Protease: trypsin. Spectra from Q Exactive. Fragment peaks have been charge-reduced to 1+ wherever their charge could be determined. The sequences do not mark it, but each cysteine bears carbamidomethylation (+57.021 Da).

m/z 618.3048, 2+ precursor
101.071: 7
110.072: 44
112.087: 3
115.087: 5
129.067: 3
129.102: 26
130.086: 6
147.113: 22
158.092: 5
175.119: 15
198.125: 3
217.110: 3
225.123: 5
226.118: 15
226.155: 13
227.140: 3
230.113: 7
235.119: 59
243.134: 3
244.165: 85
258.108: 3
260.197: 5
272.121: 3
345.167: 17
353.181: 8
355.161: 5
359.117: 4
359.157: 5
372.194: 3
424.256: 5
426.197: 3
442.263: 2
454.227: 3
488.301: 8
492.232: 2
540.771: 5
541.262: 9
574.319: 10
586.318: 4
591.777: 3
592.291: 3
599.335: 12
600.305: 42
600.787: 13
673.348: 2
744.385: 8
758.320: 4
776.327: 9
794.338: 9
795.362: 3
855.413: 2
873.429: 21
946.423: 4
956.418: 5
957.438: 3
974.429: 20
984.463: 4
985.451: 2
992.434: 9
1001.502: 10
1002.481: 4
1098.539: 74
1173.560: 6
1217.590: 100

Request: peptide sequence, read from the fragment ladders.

Precursor m/z = 618.3048, charge = 2+, neutral mass = 1234.595 Da.

From a start of water plus a proton (19.018), the y ions read from the C-terminal end:
y1 147.113: +128.095 = K
y2 244.165: +97.052 = P
y4 442.263: +198.098 = a gap consistent with P + T
y6 586.318: +144.055 = a gap consistent with G + S
y7 673.348: +87.030 = S
y8 744.385: +71.037 = A
y9 873.429: +129.044 = E
y10 1001.502: +128.073 = Q
y11 1098.539: +97.037 = P
MH+ minus the last y ion: 137.06 = H

b ladder, starting at 1.007 for a proton, read from the N-terminus:
b2 235.119: +234.112 = a gap consistent with A + Y, or F + S, or H + P
b ion 794.338: +559.219 = residues left unassigned
b ion 992.434: +198.096 = a gap consistent with P + T
Last b ion to whole peptide (MH+, less water): 225.16 = a gap consistent with K + P

These singly charged ions give only part of the sequence: HPQEAS<144.055><198.096>PK.

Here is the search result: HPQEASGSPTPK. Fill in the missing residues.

Gap 144.055 -> GS (144.053)
Gap 198.096 -> PT (198.100)
Peptide mass: 1234.594 Da (calculated).

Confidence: 99%
Fragment ions: 244.165 y(2) | 1098.539 y(11) | 235.119 b(2) | 110.072 imm. H | 129.102 y(1)-H2O | 147.113 y(1) | 873.429 y(9) | 974.429 b(10)-H2O | 345.167 b(3)-H2O | 226.118 int. PQ | 226.155 y(2)-H2O | 1001.502 y(10) | 992.434 b(10) | 541.262 y(11)-NH3++ | 776.327 b(8)-H2O | 794.338 b(8) | 744.385 y(8) | 230.113 int. QE-CO | 101.071 imm. Q | 130.086 y(1)-NH3 | 355.161 int. PQE | 540.771 y(11)-H2O++ | 424.256 y(4)-H2O | 586.318 y(6) | 984.463 y(10)-NH3 | 426.197 int. PQEA | 198.125 int. PQ-CO | 258.108 int. QE | 217.110 b(2)-H2O | 227.140 y(2)-NH3 | 442.263 y(4) | 673.348 y(7) | 855.413 y(9)-H2O